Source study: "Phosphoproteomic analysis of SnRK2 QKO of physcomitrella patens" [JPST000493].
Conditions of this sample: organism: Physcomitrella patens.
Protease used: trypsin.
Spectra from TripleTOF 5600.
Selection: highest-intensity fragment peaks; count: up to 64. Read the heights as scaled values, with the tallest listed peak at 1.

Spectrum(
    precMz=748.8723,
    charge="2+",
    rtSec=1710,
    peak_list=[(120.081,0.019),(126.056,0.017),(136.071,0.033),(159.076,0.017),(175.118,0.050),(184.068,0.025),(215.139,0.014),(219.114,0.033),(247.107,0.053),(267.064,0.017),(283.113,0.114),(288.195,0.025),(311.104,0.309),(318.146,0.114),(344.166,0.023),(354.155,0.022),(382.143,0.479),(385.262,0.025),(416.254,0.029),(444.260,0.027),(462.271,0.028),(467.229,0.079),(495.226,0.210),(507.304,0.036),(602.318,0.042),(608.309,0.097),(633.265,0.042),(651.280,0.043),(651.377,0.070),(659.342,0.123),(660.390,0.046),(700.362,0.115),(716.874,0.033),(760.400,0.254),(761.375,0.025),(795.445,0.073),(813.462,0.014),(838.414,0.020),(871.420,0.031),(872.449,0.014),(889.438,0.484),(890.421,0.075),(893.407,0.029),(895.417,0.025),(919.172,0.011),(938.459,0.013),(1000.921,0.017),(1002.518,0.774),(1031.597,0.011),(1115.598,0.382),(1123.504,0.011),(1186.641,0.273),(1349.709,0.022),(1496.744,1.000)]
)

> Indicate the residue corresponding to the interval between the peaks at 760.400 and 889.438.
Peak-to-peak difference 129.038; matches glutamate (E), residue mass 129.043.

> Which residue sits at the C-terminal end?
Residue: arginine (R).

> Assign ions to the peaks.
y1+	175.12
y3+	416.25
y5+	602.32
y6+	659.34
y7+	760.40
y8+	889.44
y9+	1002.52
y10+	1115.60
y11+	1186.64
y12+	1349.71
b2+	311.10
b3+	382.14
b4+	495.23
b5+	608.31
b7+	838.41
b8+	895.42
y8-H2O+	871.42
b2-CH4SO+	247.11
b3-CH4SO+	318.15
a2+	283.11
a3+	354.16
a4+	467.23
parent-CH4SO++	716.87
parent+	1496.74
TG internal	159.08

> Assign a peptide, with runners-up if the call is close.
M(+15.99)YAIIETGGEQLR [99%]

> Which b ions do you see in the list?
b2, b3, b4, b5, b7 and b8.

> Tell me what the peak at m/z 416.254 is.
Assignment for m/z 416.254: y3+, i.e. the last 3 residues (QLR), charge 1+.

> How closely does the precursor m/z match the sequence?
Error in ppm: -2.7 (calculated m/z 748.8743).